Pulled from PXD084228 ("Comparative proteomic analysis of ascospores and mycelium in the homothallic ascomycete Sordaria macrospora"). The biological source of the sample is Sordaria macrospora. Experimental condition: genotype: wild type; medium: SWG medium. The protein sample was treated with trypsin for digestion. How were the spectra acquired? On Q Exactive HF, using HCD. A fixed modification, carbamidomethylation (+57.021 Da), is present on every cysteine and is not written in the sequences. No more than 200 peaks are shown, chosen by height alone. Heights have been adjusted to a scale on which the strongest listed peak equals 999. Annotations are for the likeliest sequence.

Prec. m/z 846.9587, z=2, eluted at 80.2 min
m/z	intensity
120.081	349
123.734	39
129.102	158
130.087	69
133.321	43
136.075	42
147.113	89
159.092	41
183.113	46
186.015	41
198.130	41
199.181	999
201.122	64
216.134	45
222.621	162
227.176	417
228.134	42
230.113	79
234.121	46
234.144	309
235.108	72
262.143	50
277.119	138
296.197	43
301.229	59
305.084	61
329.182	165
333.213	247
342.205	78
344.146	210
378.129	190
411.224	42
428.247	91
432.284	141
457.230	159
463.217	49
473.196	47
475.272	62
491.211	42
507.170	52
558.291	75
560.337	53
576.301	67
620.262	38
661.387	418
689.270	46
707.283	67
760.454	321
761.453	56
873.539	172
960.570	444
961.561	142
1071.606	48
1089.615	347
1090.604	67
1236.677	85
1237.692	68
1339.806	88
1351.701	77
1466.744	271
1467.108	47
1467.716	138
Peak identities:
  147.113 y1
  234.144 y2
  333.213 y3
  432.284 y4
  560.337 y5
  661.387 y6
  760.454 y7
  873.539 y8
  960.570 y9
  1089.615 y10
  1236.677 y11
  1351.701 y12
  1466.744 y13
  227.176 b2
  342.205 b3
  457.230 b4
  129.102 y1-H2O
  130.087 y1-NH3
  216.134 y2-H2O
  1071.606 y10-H2O
  199.181 a2
  183.113 SL-H2O internal
  201.122 SL internal
  228.134 QV internal
  230.113 TQ internal
  277.119 FE internal
  329.182 VTQ internal
  344.146 LDD internal
  378.129 DDF internal
  428.247 VTQV internal
  491.211 LDDF internal
  507.170 DDFE internal
  120.081 immonium F
  761.453 y7 13C
Likeliest peptide: LLDDFESLVTQVVSK [0.99]
Modified residues: none
Theoretical neutral mass: 1691.8982 Da
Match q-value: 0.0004
Measured neutral mass: 1691.903 Da